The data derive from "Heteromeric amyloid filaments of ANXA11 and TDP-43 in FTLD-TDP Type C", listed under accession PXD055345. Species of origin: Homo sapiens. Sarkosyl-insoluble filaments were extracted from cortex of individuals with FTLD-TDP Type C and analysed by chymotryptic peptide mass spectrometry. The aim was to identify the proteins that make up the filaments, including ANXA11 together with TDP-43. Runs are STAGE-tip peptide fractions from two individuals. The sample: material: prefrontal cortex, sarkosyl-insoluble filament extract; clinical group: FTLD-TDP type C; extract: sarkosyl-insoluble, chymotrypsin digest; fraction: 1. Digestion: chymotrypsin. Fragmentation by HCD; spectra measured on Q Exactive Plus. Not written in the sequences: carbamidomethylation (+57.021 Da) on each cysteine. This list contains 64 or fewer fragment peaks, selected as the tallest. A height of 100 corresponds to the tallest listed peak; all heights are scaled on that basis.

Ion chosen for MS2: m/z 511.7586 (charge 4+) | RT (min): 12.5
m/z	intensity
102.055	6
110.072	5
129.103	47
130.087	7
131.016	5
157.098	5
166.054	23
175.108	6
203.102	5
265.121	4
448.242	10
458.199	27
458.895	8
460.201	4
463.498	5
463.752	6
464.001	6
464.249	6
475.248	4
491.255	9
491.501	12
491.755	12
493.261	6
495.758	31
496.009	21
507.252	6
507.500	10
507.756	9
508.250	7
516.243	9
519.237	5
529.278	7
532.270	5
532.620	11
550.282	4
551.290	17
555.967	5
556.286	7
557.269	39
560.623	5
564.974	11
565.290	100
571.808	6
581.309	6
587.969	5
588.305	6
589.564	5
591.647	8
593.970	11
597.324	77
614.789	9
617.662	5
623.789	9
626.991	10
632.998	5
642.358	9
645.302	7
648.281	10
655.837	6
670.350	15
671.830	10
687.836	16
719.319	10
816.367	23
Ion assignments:
- 166.05: y1+
- 265.12: y2+
- 508.25: y4+
- 645.30: y5+
- 623.79: y10++
- 687.84: y11++
- 458.90: y11+++
- 458.20: b4+
- 557.27: b5+
- 670.35: b6+
- 464.25: b8++
- 571.81: b10++
- 593.97: b15+++
- 626.99: b16+++
- 614.79: y10-H2O++
- 655.84: y11-CH4SO++
- 642.36: a6+
- 495.76: precursor-CH4SO++++
- 507.25: precursor-H2O++++
- 507.50: precursor-NH3++++
- 102.06: immonium E
- 110.07: immonium H
- 496.01: precursor-CH4SO++++ M+1
- 507.76: precursor-NH3++++ M+1
Matches:
- RDGEVIKESKQEHKDVM[Oxidation] (confident)
Formula: C84H142N26O31S
Precursor mass error: -0.1 ppm
Matched intensity: 37%
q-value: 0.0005
Measured neutral mass: 2043.005 Da